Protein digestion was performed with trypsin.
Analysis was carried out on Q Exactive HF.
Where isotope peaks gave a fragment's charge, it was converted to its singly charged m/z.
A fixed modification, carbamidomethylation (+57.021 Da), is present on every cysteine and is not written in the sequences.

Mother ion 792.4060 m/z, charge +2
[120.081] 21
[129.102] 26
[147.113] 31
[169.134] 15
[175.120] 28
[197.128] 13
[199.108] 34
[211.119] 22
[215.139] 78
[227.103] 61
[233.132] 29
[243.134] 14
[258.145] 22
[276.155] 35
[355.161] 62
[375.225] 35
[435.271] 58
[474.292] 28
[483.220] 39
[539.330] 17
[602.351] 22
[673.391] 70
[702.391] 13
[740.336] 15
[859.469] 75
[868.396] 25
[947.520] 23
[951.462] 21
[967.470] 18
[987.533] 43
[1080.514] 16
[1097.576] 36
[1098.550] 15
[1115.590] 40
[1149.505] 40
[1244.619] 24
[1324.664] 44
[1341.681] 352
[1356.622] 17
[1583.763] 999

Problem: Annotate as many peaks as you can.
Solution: 147.113 = y_1 +K, 276.155 = y_2 +E, 375.225 = y_3 +V, 474.292 = y_4 +V, 602.351 = y_5 +Q, 673.391 = y_6 +A, 859.469 = y_7 +W, 987.533 = y_8 +Q, 1115.590 = y_9 +Q, 1244.619 = y_10 +E, 1341.681 = y_11 +P, 243.134 = b_2 +EI, 129.102 = y_1-H2O, 258.145 = y_2-H2O, 1097.576 = y_9-H2O, 1098.550 = y_9-NH3, 1324.664 = y_11-NH3, 215.139 = a_2, 355.161 = int. PEQ, 483.220 = int. PEQQ, 740.336 = int. PEQQWA

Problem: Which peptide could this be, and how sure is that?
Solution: EIPEQQWAQVVEK
Chance of being right: 99%

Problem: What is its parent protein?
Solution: alcohol dehydrogenase (SMACR_02442, A0A8S8ZTK0), residues 5 to 17.

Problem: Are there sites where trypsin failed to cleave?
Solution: No missed cleavages.

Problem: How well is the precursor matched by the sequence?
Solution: The computed m/z is 792.4068; the error is therefore -1.1 ppm.

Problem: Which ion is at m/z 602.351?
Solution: Ion: y_5. m/z: 602.351. Corresponds to the last 5 residues (QVVEK), charge 1+.